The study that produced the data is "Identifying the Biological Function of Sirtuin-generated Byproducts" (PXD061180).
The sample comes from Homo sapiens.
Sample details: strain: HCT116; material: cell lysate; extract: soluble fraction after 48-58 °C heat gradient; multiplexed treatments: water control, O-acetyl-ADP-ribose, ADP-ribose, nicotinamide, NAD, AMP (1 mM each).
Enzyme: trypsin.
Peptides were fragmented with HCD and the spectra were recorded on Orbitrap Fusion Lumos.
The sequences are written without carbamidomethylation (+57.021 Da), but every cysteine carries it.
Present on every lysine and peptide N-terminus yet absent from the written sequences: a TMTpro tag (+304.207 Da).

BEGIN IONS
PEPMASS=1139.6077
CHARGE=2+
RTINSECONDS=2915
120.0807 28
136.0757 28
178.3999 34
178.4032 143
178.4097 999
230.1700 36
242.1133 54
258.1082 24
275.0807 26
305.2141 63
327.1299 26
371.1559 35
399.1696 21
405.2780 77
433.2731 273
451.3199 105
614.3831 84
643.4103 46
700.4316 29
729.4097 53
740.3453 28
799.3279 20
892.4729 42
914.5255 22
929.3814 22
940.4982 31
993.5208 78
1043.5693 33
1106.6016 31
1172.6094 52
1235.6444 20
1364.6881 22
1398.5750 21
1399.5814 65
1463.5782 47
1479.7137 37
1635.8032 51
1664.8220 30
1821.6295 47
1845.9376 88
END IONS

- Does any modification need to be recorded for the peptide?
  No.

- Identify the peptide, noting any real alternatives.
  QPIGVDEEITYDYK
Reliability: 0.99
Next best: nothing close

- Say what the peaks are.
  433.27 (b1), 451.32 (y1), 1845.94 (y13), 614.38 (y2), 993.52 (y5), 405.28 (a1), 305.21 (cleaved tag), 729.41 (y3), 1172.61 (b8), 1635.80 (y11), 643.41 (b3), 892.47 (y4), 1479.71 (y9), 1043.57 (b7), 1106.60 (y6), 1664.82 (b12), 700.43 (b4), 136.08 (Y immonium), 914.53 (b6), 1364.69 (y8), 1235.64 (y7)

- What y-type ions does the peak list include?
  y1, y2, y3, y4, y5, y6, y7, y8, y9, y11 and y13.

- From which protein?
  Histone-lysine N-methyltransferase SETD1A (SETD1A, O15047), residues 1672 to 1685.

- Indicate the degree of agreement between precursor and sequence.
  The calculated m/z comes out at 1139.6086, for an error of -0.8 ppm.

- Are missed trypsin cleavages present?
  None present.